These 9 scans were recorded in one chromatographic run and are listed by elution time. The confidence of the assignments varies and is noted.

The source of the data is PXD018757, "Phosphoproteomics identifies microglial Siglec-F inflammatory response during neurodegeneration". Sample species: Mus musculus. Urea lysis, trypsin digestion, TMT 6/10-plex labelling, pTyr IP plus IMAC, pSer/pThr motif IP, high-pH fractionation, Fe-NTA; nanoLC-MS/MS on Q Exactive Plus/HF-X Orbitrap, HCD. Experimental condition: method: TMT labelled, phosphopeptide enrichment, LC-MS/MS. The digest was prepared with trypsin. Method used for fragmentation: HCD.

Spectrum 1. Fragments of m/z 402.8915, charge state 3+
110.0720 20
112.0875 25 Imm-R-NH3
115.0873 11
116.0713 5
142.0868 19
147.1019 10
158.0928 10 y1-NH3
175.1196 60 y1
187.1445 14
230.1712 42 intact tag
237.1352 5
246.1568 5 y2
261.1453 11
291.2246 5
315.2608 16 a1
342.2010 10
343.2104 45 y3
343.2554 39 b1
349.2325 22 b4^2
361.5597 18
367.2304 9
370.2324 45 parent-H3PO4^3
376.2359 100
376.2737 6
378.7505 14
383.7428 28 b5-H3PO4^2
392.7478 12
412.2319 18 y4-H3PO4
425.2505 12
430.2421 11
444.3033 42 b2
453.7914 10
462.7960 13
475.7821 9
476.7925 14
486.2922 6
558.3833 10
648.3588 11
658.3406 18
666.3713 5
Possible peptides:
- (+229.16)-LTPRS(+79.97)PAR: very likely
- (+229.16)-LT(+79.97)PRSPAR: long shot
Chemical formula: C46[13C]4H89N15[15N]O16P
Monoisotopic mass: 1205.6485 Da
Error: +3.5 ppm

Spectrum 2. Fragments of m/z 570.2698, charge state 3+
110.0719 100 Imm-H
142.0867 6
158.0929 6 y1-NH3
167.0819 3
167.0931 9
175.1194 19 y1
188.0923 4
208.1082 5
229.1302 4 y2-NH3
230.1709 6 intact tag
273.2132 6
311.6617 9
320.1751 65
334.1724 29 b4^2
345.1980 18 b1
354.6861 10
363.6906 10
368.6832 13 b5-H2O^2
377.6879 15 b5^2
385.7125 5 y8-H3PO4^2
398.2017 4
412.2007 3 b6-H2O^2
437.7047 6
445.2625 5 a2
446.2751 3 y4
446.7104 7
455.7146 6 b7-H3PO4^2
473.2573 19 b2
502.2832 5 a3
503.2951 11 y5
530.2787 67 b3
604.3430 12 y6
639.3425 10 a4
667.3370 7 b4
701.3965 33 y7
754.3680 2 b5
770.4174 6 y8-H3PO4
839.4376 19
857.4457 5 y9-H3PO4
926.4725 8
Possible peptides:
- (+229.16)-DQGHSSS(+79.97)PTGSLAR: very likely
Chemical formula: C63[13C]4H111N21[15N]O28P
Monoisotopic mass: 1707.7780 Da
Error: +5.6 ppm

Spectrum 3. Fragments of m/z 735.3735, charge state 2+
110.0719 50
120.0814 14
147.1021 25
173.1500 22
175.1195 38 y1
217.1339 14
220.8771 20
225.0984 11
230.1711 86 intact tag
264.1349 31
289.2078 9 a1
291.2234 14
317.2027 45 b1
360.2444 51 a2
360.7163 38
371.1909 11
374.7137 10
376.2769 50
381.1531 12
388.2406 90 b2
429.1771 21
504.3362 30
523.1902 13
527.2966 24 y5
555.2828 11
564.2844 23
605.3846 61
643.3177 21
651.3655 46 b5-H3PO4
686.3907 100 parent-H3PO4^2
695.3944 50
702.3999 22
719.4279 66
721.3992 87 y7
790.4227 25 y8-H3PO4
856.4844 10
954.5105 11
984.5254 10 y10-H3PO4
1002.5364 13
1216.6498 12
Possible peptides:
- (+229.16)-SAPPS(+79.97)PPPPGTR: near certain
Chemical formula: C59[13C]4H102N16[15N]O21P
Monoisotopic mass: 1468.7278 Da
Error: +3.1 ppm

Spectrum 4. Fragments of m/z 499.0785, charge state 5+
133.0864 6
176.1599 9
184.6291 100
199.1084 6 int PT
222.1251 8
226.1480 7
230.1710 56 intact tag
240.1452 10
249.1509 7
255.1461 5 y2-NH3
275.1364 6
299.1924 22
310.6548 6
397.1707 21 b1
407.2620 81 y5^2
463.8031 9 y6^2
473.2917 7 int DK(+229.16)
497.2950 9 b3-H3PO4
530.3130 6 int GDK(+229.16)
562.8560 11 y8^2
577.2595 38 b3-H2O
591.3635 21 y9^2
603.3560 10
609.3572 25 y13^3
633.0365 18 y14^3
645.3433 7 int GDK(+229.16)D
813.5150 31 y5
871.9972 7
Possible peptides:
- (+229.16)-S(+79.97)PTAGDK(+229.16)DGPTLPSK(+229.16)PR: very likely
Chemical formula: C97[13C]12H183N25[15N]3O35P
Monoisotopic mass: 2490.3452 Da
Error: +4.4 ppm

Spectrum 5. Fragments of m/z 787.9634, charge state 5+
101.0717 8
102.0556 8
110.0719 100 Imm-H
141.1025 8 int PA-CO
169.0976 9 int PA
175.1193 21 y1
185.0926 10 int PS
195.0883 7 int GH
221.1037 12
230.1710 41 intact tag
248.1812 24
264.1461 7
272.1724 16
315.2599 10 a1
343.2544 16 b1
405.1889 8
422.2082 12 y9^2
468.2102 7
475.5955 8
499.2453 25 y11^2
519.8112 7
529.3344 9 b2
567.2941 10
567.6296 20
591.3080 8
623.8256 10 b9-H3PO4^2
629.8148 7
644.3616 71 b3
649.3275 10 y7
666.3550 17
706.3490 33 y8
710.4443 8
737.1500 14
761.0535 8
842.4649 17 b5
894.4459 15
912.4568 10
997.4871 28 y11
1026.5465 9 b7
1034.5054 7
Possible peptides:
- (+229.16)-IWDPTPSHT(+79.97)PAGAATPGRGDTPGHAT(+79.97)PGHGGATSSAR: toss-up
- (+229.16)-IWDPTPSHT(+79.97)PAGAATPGRGDT(+79.97)PGHATPGHGGATSSAR: long shot
- (+229.16)-IWDPTPSHT(+79.97)PAGAAT(+79.97)PGRGDTPGHATPGHGGATSSAR: long shot
- (+229.16)-IWDPTPSHTPAGAAT(+79.97)PGRGDTPGHAT(+79.97)PGHGGATSSAR: long shot

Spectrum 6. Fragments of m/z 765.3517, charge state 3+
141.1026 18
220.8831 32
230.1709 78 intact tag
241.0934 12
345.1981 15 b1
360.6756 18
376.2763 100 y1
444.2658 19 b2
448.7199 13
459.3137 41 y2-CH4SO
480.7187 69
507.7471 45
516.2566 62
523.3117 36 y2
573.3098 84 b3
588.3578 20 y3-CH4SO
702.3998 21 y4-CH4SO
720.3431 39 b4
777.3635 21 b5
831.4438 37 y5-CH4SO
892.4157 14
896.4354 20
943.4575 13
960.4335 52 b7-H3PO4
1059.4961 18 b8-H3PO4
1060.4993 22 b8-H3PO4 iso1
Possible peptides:
- (+229.16)-DVEM(+15.99)GNS(+79.97)VIEENEM(+15.99)K(+229.16): near certain
Chemical formula: C85[13C]8H155N20[15N]2O38PS2
Monoisotopic mass: 2293.0261 Da
Error: +3.1 ppm

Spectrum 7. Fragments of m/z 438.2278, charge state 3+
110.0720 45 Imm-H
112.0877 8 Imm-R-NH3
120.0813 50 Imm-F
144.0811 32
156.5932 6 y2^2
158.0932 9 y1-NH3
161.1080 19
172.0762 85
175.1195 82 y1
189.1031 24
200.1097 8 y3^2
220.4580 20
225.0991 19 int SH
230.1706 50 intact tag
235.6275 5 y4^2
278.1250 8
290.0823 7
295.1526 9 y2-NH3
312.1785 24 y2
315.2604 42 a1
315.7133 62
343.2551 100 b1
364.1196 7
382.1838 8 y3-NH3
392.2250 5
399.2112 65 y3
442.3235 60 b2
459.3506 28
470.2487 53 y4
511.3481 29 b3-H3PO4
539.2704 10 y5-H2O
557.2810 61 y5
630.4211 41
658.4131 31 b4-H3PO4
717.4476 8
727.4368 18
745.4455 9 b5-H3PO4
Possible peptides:
- (+229.16)-LVS(+79.97)FSASHR: very likely
Chemical formula: C52[13C]4H91N15[15N]O18P
Monoisotopic mass: 1311.6539 Da
Error: +5.8 ppm

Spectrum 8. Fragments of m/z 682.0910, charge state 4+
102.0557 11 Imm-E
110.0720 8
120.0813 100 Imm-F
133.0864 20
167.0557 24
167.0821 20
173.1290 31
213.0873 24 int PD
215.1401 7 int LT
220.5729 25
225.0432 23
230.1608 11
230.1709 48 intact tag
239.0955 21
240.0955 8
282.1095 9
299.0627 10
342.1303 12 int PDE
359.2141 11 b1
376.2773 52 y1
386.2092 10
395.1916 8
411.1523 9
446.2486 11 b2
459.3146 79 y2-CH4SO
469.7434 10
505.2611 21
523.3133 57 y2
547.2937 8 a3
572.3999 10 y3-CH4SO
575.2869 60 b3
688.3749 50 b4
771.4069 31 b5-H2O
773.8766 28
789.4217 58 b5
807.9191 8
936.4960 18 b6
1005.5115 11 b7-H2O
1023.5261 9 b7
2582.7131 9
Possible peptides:
- (+229.16)-ESELTFSLS(+79.97)PDELGTSSIM(+15.99)K(+229.16): likely
- (+229.16)-ESELTFSLSPDELGTS(+79.97)SIM(+15.99)K(+229.16): long shot

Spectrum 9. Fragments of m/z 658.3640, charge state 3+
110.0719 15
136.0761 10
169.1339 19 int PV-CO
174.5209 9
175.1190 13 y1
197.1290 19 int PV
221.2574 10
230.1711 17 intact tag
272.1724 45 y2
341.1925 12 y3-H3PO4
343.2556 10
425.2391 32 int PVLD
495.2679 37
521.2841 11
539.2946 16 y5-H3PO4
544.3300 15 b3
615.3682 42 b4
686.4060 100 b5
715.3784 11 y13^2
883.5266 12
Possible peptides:
- (+229.16)-QSVAAPVLDLIPTS(+79.97)PR: very likely
Chemical formula: C82[13C]4H147N21[15N]O28P
Monoisotopic mass: 1972.0597 Da
Error: +5.3 ppm